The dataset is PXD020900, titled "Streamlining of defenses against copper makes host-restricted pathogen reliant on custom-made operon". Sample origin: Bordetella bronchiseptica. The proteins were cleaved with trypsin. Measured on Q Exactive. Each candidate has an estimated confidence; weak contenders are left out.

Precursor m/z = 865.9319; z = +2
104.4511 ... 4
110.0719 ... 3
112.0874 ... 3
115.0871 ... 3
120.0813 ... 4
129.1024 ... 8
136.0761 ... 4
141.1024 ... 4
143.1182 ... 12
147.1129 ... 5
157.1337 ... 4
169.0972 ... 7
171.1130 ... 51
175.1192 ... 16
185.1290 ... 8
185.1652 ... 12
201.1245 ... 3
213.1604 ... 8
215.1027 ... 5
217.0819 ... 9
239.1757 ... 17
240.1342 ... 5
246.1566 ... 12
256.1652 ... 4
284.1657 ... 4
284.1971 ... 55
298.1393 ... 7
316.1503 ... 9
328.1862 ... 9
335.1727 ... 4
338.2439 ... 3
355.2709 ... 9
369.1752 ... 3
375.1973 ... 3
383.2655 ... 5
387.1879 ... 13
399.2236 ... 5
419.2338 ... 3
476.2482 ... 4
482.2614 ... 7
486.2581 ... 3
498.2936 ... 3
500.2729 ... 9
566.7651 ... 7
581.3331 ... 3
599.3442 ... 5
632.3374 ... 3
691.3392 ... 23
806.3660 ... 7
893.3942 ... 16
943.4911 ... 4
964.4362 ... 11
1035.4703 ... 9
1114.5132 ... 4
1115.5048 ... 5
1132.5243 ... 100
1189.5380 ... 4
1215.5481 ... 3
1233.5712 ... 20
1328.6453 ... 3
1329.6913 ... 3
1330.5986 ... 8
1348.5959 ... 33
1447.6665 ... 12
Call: VALVDTPAASDSQTEAR
Estimated confidence: almost certain, 99%
Monoisotopic mass: 1729.8483 Da
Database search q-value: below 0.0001
Protein: Lon protease (lon_1, A0ABR4RBB9)
Location: 115-131
Fragment assignments:
175.1192  y1
246.1566  y2
375.1973  y3
476.2482  y4
691.3392  y6
806.3660  y7
893.3942  y8
964.4362  y9
1035.4703  y10
1132.5243  y11
566.7651  y11++
1233.5712  y12
1348.5959  y13
1447.6665  y14
171.1130  b2
284.1971  b3
383.2655  b4
498.2936  b5
599.3442  b6
1114.5132  y11-H2O
1115.5048  y11-NH3
1330.5986  y13-H2O
581.3331  b6-H2O
143.1182  a2
355.2709  a4
141.1024  internal PA-CO
157.1337  internal AL-CO
169.0972  internal PA
185.1290  internal AL
185.1652  internal LV-CO
213.1604  internal LV
215.1027  internal VD
217.0819  internal DT
240.1342  internal PAA
298.1393  internal VDT-H2O
316.1503  internal VDT
328.1862  internal LVD
399.2236  internal ALVD
112.0874  imm R-NH3